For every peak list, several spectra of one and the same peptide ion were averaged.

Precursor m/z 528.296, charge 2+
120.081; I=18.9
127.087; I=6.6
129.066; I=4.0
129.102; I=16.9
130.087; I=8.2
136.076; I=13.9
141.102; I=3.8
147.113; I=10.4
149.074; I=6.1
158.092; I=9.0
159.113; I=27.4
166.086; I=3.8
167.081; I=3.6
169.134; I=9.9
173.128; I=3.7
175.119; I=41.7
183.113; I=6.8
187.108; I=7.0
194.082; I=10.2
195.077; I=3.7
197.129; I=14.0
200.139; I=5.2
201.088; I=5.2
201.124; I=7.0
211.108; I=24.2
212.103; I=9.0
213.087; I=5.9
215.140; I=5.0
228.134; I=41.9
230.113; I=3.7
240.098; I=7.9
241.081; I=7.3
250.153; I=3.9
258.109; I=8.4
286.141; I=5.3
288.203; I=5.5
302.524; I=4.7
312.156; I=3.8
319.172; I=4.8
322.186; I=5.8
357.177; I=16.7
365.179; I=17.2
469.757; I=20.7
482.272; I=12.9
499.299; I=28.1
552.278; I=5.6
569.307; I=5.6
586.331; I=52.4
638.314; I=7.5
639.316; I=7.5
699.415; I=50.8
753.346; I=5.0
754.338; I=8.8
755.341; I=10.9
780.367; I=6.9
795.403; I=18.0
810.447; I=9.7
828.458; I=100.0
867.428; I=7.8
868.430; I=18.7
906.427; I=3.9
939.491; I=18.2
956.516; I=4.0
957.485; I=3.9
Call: VQEISPNLR, 0.99
Mods: none | Molecular formula: C45H78N14O15 | Calculated mass: 1054.5771 Da | Intensity explained: 60% | Backbone bonds with an ion: 7 of 8 | From protein: UPF0325 protein YaeH (yaeH, P62768) | Location: 69-77 | Taxon: Escherichia coli
Interpreted peaks:
158.092: y(1)-NH3
173.128: internal-IS-CO
175.119: y(1)
183.113: internal-IS-H2O
200.139: a(2)
201.124: internal-IS
211.108: b(2)-NH3
212.103: internal-PN
228.134: b(2)
230.113: internal-QE-CO
240.098: internal-QE-H2O
250.153: y(4)^2
258.109: internal-QE
288.203: y(2)
357.177: b(3)
469.757: y(8)-H2O^2
482.272: y(4)-NH3
499.299: y(4)
569.307: y(5)-NH3
586.331: y(5)
699.415: y(6)
810.447: y(7)-H2O
828.458: y(7)
939.491: y(8)-NH3
956.516: y(8)

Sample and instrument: Taxonomy: Escherichia coli. Fragmentation mode: HCD.